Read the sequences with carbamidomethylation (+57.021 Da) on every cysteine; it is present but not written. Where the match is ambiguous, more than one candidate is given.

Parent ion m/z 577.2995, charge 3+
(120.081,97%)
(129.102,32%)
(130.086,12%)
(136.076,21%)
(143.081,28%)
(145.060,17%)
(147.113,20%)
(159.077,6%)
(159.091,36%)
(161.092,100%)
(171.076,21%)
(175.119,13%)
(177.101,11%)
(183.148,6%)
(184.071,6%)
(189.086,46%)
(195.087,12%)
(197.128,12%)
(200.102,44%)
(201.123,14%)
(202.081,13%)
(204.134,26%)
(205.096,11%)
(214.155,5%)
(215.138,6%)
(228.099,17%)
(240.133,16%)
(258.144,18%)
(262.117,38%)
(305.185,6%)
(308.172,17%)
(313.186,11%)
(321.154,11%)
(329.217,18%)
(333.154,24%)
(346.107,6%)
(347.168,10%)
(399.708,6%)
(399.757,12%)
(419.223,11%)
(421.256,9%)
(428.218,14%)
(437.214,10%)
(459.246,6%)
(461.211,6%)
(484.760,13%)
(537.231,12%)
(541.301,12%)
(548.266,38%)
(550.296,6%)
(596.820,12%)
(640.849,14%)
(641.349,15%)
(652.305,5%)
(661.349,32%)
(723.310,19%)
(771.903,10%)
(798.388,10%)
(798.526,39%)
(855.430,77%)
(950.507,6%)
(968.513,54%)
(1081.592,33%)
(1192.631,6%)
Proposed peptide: TSGGFAQIIGHIENTGK
Confidence in the match: confident
Molecular formula: C75H120N22O25 | Precursor mass error: -1.6 ppm | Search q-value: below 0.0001 | Observed mass: 1728.877 Da
Peak assignments:
(120.081,97%) (imm F)
(129.102,32%) (y1-H2O)
(130.086,12%) (y1-NH3)
(136.076,21%) (?)
(143.081,28%) (?)
(145.060,17%) (int(SG))
(147.113,20%) (y1)
(159.077,6%) (int(TG))
(159.091,36%) (?)
(161.092,100%) (a2)
(171.076,21%) (b2-H2O)
(175.119,13%) (?)
(177.101,11%) (int(GF-CO))
(183.148,6%) (?)
(184.071,6%) (int(SGG-H2O))
(189.086,46%) (b2)
(195.087,12%) (int(GH))
(197.128,12%) (?)
(200.102,44%) (int(AQ))
(201.123,14%) (?)
(202.081,13%) (int(SGG))
(204.134,26%) (y2)
(205.096,11%) (int(GF))
(214.155,5%) (?)
(215.138,6%) (?)
(228.099,17%) (b3-H2O)
(240.133,16%) (?)
(258.144,18%) (?)
(262.117,38%) (int(GGF))
(305.185,6%) (y3)
(308.172,17%) (int(IGH))
(313.186,11%) (int(AQI))
(321.154,11%) (?)
(329.217,18%) (?)
(333.154,24%) (int(GGFA))
(346.107,6%) (?)
(347.168,10%) (int(FAQ))
(399.708,6%) (y7(2+))
(399.757,12%) (?)
(419.223,11%) (y4)
(421.256,9%) (int(IIGH))
(428.218,14%) (y8(2+))
(437.214,10%) (int(GHIE))
(459.246,6%) (?)
(461.211,6%) (?)
(484.760,13%) (y9(2+))
(537.231,12%) (?)
(541.301,12%) (y10(2+))
(548.266,38%) (y5)
(550.296,6%) (?)
(596.820,12%) (y11-NH3(2+))
(640.849,14%) (y12(2+))
(641.349,15%) (y12(2+) iso1)
(652.305,5%) (?)
(661.349,32%) (y6)
(723.310,19%) (?)
(771.903,10%) (?)
(798.388,10%) (?)
(798.526,39%) (?)
(855.430,77%) (y8)
(950.507,6%) (y9-H2O)
(968.513,54%) (y9)
(1081.592,33%) (y10)
(1192.631,6%) (y11-NH3)

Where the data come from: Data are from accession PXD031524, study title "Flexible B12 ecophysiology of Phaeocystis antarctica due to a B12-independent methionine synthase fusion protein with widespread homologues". The origin of the sample is Phaeocystis antarctica. Protease used: trypsin. Acquired on Q Exactive.